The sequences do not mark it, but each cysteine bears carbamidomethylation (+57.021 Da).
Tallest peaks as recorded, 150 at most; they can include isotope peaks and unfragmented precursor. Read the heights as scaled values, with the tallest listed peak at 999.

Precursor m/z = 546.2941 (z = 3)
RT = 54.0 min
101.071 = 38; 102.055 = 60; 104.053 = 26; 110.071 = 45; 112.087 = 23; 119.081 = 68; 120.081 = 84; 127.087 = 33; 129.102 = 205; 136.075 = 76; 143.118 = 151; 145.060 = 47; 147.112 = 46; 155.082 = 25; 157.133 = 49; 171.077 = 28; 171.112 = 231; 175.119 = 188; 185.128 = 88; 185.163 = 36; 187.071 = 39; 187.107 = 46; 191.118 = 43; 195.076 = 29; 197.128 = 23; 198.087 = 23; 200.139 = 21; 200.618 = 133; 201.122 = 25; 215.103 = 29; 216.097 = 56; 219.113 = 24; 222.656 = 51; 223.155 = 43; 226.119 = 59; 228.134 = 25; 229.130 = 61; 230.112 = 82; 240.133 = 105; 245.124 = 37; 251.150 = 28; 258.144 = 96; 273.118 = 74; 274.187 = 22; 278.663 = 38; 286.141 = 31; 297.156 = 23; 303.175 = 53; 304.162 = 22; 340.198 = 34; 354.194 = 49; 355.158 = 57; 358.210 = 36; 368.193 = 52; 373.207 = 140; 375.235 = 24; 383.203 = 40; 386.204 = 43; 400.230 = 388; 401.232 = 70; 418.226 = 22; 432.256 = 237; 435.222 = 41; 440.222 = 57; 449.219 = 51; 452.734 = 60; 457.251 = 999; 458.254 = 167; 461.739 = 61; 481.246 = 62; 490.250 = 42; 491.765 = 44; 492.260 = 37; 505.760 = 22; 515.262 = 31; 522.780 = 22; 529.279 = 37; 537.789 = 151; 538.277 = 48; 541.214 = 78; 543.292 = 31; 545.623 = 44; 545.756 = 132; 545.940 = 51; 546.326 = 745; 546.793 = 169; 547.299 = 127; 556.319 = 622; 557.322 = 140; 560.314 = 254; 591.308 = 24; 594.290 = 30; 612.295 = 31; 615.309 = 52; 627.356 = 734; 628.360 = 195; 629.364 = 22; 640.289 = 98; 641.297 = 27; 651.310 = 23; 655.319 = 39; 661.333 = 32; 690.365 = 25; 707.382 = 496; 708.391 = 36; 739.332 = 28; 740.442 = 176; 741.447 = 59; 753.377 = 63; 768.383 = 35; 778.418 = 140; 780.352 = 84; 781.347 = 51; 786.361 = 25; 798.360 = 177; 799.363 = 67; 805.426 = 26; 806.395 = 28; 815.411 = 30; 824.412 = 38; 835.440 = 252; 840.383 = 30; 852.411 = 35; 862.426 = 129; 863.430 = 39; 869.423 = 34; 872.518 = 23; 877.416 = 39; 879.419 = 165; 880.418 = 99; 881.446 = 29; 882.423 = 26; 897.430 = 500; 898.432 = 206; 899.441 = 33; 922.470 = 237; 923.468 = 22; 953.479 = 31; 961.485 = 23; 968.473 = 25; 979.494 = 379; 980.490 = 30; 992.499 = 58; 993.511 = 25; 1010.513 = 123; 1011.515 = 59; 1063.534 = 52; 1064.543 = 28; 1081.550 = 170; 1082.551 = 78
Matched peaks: y1 +R at 175.119, y3 +GA at 303.175, y4 +P at 400.230, y4++ at 200.618, y5 +G at 457.251, y5++ at 229.130, y6 +V at 556.319, y6++ at 278.663, y7 +A at 627.356, y8 +I at 740.442, y14++ at 690.365, b2 +EK at 258.144, b5 +PQE at 612.295, b7 +GE at 798.360, b8 +V at 897.430, b8++ at 449.219, b9 +I at 1010.513, b9++ at 505.760, b10 +A at 1081.550, y4-NH3 at 383.203, y5-NH3 at 440.222, b2-H2O at 240.133, b5-H2O at 594.290, b6-H2O at 651.310, b7-H2O at 780.352, b8-H2O at 879.419, b9-H2O at 992.499, b10-H2O at 1063.534, a1 at 102.055, int. GP-CO at 127.087, int. GP at 155.082, int. IA-CO at 157.133, int. IA at 185.128, int. EG at 187.071, int. PQ at 226.119, int. AVG at 228.134, int. GEV at 286.141, int. PQE at 355.158, int. PQEGEV at 640.289, imm(Q) at 101.071, imm(R-NH3) at 112.087, y4++ iso1 at 201.122, y4 iso1 at 401.232, y5 iso1 at 458.254, y6 iso1 at 557.322, y7 iso1 at 628.360, y7 iso2 at 629.364, int. PQEGEV iso1 at 641.297, y8 iso1 at 741.447, b7 iso1 at 799.363, b8-H2O iso1 at 880.418, b8 iso1 at 898.432, b8 iso2 at 899.441, b9-H2O iso1 at 993.511, b9 iso1 at 1011.515, b10-H2O iso1 at 1064.543, b10 iso1 at 1082.551
First choice: EKPQEGEVIAVGPGAR
Estimated confidence: very strong
Mods: none; Formula: C70H117N21O24; Cleavages seen: 10 of 15; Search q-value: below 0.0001; Precursor neutral mass: 1635.860 Da; Stretches of unproven order: E1-K2, P3-E5, G6-E7, G14-A15
Likely interfering peptide: LGSGAFQGTVR/2 at m/z 546.79, with b2 at 171.112, y2 at 274.187, y3 at 375.235, b5 at 386.204, y4 at 432.256, y5 at 560.314, b7 at 661.333, y6 at 707.382, y7 at 778.418, y8 at 835.440, y9 at 922.470, y10 at 979.494

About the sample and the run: The protein sample was treated with trypsin for digestion. Mass spectrometer: Orbitrap Exploris 480. Fragmentation method: HCD.